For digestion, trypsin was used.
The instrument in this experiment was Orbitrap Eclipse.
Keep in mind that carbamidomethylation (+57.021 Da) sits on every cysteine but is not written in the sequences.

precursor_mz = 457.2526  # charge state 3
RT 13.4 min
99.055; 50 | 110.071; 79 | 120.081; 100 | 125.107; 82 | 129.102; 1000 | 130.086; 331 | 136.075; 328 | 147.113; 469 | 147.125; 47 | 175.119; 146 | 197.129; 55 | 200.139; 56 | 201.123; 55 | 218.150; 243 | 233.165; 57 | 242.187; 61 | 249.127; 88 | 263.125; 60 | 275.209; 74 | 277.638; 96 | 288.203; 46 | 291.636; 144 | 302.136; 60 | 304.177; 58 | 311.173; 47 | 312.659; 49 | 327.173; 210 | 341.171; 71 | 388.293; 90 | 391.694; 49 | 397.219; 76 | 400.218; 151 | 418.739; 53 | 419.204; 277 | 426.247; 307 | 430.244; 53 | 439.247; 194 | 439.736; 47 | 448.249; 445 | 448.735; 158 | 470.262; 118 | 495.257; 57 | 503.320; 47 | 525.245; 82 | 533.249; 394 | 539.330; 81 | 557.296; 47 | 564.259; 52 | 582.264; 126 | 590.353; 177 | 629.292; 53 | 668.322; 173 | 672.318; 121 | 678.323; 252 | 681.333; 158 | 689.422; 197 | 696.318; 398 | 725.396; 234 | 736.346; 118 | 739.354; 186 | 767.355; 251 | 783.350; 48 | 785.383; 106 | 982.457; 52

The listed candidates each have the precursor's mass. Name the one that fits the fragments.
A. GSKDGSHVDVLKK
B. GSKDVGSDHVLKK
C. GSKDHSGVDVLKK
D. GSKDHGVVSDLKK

Candidate D. In terms of matched b and y ions, the counts are 4 for A, 4 for B, 6 for C and 13 for D.

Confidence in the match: 99%
Peaks accounted for:
110.07	Imm-H
129.10	y1-H2O
130.09	y1-NH3
147.11	y1
263.13	b5 2+
275.21	y2
291.64	b6 2+
302.14	internal-VSD
341.17	b7 2+
388.29	y3
503.32	y4
525.25	b5
564.26	b6-H2O
582.26	b6
590.35	y5
681.33	b7
689.42	y6
982.46	b10
Apparently also in the isolation window: RFDNYAK (2+, m/z 457.23): y2 218.15, b2 304.18, b3 419.20, y4 495.26, b4 533.25, b6 767.36